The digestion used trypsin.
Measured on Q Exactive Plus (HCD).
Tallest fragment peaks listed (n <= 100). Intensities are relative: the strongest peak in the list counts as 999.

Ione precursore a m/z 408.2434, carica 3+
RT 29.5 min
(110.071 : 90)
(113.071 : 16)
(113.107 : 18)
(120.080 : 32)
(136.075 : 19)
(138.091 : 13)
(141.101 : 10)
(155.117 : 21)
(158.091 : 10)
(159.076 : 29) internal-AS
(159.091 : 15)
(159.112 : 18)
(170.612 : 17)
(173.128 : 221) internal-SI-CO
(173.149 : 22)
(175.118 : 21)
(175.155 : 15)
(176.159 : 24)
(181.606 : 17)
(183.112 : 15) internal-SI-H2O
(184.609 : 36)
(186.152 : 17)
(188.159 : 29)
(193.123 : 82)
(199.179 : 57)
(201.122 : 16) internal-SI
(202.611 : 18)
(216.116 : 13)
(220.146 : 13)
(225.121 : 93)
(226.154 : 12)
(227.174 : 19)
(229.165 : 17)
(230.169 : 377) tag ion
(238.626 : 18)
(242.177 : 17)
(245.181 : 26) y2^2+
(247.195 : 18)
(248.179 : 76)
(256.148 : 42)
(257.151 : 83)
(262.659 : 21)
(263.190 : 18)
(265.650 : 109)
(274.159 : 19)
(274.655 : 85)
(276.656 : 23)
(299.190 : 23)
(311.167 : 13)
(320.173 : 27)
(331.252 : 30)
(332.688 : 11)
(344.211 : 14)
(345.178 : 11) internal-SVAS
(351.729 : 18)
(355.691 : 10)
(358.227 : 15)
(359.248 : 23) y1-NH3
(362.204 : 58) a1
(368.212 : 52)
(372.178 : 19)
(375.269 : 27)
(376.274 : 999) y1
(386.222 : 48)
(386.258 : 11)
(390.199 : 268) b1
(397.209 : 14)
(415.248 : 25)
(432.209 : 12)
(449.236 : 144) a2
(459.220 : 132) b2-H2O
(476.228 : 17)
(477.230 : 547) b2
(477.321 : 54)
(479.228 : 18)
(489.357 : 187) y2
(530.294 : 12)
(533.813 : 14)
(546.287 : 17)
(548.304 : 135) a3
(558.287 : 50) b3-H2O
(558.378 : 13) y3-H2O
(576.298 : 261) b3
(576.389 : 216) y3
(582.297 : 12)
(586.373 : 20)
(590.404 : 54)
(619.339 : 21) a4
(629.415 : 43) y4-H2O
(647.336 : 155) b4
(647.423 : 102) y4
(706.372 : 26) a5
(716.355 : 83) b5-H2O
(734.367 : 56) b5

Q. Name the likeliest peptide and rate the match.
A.
  [TMT6plex]-C[Carbamidomethyl]SVASIK[TMT6plex], probability 0.99